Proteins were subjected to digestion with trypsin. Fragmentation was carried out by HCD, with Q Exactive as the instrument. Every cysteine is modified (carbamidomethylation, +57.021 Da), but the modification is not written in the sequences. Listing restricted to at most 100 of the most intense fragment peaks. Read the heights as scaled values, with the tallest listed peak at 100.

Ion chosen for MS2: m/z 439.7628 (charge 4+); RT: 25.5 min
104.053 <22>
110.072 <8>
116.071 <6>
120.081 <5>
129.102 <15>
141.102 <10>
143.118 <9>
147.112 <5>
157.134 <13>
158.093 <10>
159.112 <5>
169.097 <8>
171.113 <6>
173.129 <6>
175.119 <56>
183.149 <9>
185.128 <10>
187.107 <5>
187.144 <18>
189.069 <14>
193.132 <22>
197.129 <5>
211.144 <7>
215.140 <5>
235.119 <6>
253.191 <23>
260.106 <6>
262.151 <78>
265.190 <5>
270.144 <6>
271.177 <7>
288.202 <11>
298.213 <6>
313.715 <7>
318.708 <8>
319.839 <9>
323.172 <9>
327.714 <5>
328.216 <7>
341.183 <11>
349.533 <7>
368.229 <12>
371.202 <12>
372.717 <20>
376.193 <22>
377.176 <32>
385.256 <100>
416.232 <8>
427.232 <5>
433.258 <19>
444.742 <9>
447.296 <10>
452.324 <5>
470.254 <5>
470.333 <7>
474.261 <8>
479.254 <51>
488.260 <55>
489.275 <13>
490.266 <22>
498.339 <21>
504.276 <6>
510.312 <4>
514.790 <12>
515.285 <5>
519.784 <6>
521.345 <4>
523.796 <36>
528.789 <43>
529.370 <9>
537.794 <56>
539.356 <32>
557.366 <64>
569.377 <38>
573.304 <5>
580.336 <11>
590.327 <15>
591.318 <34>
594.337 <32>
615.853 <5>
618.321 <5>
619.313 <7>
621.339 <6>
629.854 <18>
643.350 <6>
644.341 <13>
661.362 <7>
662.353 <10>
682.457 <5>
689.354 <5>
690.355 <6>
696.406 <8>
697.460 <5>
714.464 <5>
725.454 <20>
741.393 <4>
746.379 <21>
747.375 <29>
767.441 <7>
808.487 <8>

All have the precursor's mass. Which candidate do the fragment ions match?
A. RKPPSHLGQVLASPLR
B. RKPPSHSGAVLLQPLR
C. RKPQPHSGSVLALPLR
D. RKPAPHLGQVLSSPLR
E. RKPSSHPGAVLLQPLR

Candidate C.

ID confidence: confident, 99%
Peak assignments: y1+ at 175.12, y2+ at 288.20, y3+ at 385.26, y3++ at 193.13, y4+ at 498.34, y5+ at 569.38, y6+ at 682.46, b4+ at 510.31, b6++ at 372.72, b7++ at 416.23, b8++ at 444.74, b9++ at 488.26, b10++ at 537.79, b11++ at 594.34, b12++ at 629.85, y1-NH3+ at 158.09, y2-NH3+ at 271.18, y3-NH3+ at 368.23, b9-H2O++ at 479.25, b10-H2O++ at 528.79, b12-NH3++ at 621.34, internal LAL at 298.21, internal PQP at 323.17, Imm-H at 110.07